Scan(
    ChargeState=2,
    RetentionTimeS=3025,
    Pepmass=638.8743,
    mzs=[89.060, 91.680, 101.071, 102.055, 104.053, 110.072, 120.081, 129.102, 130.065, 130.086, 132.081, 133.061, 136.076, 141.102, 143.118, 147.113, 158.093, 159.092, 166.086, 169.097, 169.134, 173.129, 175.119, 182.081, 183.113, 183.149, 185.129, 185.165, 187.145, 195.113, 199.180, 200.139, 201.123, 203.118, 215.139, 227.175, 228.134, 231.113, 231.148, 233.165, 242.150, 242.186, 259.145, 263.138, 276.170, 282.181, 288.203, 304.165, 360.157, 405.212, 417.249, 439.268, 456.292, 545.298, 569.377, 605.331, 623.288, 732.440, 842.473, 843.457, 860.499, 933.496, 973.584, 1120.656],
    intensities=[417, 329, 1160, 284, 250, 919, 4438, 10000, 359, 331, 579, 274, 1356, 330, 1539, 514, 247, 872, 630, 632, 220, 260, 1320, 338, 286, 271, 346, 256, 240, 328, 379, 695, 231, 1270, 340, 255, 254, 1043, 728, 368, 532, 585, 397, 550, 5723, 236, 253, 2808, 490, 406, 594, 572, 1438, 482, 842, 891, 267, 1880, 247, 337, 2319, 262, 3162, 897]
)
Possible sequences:
- [Carbamidomethyl]-VFLQYLPAIR	probable
Modified residues: carbamidomethylation on the N-terminus
Calculated mass: 1275.7339 Da
Error: +0.1 ppm
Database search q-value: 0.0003
Precursor neutral mass: 1275.734 Da
Fragment ions: 129.102 [a1]; 276.170 [a2]; 120.081 [F immonium]; 973.584 [y8]; 304.165 [b2]; 860.499 [y7]; 732.440 [y6]; 456.292 [y4]; 136.076 [Y immonium]; 175.119 [y1]; 101.071 [Q immonium]; 1120.656 [y9]; 569.377 [y5]; 169.097 [int(PA)]; 417.249 [b3]; 439.268 [y4-17]; 242.150 [int(LQ)]; 405.212 [int(LQY)]; 185.129 [int(AI)]; 141.102 [int(PA-28)]; 288.203 [y2]; 158.093 [y1-17]; 282.181 [int(LPA)]

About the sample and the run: The sample: material: lung. Digest: trypsin. The spectra were recorded with HCD fragmentation.